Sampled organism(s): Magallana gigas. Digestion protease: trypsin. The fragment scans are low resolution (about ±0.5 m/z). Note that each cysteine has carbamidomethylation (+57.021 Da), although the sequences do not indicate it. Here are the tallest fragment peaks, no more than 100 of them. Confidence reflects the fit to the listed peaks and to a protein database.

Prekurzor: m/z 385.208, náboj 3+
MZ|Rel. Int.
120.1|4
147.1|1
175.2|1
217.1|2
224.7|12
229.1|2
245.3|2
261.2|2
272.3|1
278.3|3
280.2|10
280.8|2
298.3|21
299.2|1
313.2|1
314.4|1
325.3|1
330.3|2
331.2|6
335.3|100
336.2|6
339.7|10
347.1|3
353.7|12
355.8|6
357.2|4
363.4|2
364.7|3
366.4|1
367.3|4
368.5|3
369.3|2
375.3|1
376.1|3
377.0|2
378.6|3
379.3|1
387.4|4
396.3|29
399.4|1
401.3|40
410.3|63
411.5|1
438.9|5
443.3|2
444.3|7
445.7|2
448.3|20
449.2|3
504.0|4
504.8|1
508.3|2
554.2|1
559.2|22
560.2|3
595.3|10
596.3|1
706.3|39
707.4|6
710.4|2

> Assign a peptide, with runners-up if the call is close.
KAMLDFIGMK (near certain, 99%)

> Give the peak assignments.
imm(F) = 120.1, y4++ = 224.7, y2+ = 278.3, b5++ = 280.2, y5++ = 298.3, b3+ = 331.2, y3+ = 335.3, b6++ = 353.7, y6++ = 355.8, b7-H2O++ = 401.3, b7++ = 410.3, b8++ = 438.9, b4+ = 444.3, y4+ = 448.3, y4+ iso1 = 449.2, b5+ = 559.2, b5+ iso1 = 560.2, y5+ = 595.3, y5+ iso1 = 596.3, b6+ = 706.3, b6+ iso1 = 707.4, y6+ = 710.4

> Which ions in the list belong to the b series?
b3, b4, b5, b6, b7 and b8.